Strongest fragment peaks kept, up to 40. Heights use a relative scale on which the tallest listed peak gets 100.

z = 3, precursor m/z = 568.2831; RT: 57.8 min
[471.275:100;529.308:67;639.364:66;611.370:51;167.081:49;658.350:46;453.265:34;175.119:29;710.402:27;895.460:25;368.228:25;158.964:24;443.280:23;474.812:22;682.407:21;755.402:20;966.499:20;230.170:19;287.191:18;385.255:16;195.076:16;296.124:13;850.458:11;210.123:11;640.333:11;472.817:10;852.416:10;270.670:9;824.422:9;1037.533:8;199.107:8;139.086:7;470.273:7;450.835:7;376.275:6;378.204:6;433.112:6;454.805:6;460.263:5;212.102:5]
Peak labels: {"175.119": "y1 +R", "385.255": "y3 +PL", "529.308": "y5 +GS", "658.350": "y6 +E", "755.402": "y7 +P", "378.204": "y7++", "287.191": "b1 +(tmt)-G", "471.275": "b3 +PS", "639.364": "b5 +PA", "710.402": "b6 +A", "368.228": "y3-NH3", "824.422": "y8-H3PO4", "895.460": "y9-H3PO4", "966.499": "y10-H3PO4", "1037.533": "y11-H3PO4", "453.265": "b3-H2O", "850.458": "b8-H3PO4", "443.280": "a3", "611.370": "a5", "682.407": "a6", "230.170": "cleaved tag"}
Sequence: (tmt)-GPSPAAAS(ph)PEGSPLR
Posterior probability: 99%
Chemical formula: C67[13C]4H117N19[15N]O26P; Calculated monoisotopic mass: 1701.8290 Da; Share of listed intensity explained: 74%; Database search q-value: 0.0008; From protein: GEM-interacting protein (GMIP, Q9P107); Position in protein: 912-926

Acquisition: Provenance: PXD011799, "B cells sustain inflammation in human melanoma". Material from Homo sapiens was analysed. Recorded for this sample: material: EBV-immortalized B cells (peripheral blood and tumor-associated); extract: TiO2 phosphopeptide enrichment; fraction: 9. Digest: trypsin. The spectra come from Orbitrap Fusion Lumos, and fragmentation was by HCD.